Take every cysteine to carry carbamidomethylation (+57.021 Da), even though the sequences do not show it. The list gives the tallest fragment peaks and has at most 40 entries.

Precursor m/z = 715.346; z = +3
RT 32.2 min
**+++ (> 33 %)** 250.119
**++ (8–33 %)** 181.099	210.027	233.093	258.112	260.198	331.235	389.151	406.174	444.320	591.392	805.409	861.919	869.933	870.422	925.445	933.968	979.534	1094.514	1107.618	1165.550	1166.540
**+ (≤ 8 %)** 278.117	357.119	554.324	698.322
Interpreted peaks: y2 +LK = 260.198, y3 +A = 331.235, y4 +L = 444.320, y5 +F = 591.392, y8 +DCI = 979.534, y9 +K = 1107.618, y9++ = 554.324, y13++ = 805.409, y14++ +E = 869.933, y15++ +Q = 933.968, b2 +NY = 278.117, b3 +Q = 406.174, y15-NH3++ = 925.445, b3-NH3 = 389.151, a2 = 250.119, int. QE = 258.112
Suggested sequence: NYQENMEQKDCIFLALK
Match confidence: 0.99
Alternative assignments: -
Elemental formula: C93H146N24O30S2; Theoretical neutral mass: 2143.0078 Da; Bonds covered: 9 of 16; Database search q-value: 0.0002; Measured neutral mass: 2143.016 Da; Stretches of unproven order: N1-Y2, N5-Q8, D10-I12, L16-K17

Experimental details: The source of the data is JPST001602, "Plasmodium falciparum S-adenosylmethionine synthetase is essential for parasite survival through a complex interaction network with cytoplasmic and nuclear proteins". Conditions of this sample: organism: Plasmodium falciparum; strain: NF54; extract: streptavidin pull-down of biotinylated proteins; method: nanoLC-MS/MS Orbitrap Exploris 480 DDA positive mode. The digestion used trypsin. Acquired with HCD fragmentation.